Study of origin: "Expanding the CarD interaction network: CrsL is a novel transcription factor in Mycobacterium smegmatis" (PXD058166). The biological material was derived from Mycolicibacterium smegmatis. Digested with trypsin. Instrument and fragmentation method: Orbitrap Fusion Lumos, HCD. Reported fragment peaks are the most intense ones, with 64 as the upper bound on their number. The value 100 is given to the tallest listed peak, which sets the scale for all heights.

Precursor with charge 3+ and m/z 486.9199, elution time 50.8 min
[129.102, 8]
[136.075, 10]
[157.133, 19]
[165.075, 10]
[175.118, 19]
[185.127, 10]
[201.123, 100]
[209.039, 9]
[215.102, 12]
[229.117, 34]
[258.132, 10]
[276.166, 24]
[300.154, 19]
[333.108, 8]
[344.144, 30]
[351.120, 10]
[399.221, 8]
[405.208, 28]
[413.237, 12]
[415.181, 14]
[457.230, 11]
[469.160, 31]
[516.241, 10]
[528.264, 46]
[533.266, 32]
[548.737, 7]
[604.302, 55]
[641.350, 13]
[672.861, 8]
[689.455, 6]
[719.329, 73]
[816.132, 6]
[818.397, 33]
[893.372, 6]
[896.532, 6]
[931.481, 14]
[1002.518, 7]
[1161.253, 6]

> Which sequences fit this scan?
DLDIALVDAQETR [0.99]

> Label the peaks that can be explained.
175.12 -> y1 +R | 276.17 -> y2 +T | 405.21 -> y3 +E | 533.27 -> y4 +Q | 604.30 -> y5 +A | 719.33 -> y6 +D | 818.40 -> y7 +V | 931.48 -> y8 +L | 1002.52 -> y9 +A | 229.12 -> b2 +DL | 344.14 -> b3 +D | 457.23 -> b4 +I | 528.26 -> b5 +A | 641.35 -> b6 +L | 516.24 -> y4-NH3 | 258.13 -> y4-H2O++ | 201.12 -> a2 | 157.13 -> int. IA-CO | 185.13 -> int. IA | 215.10 -> int. VD | 300.15 -> int. DIA | 399.22 -> int. ALVD | 413.24 -> int. LDIA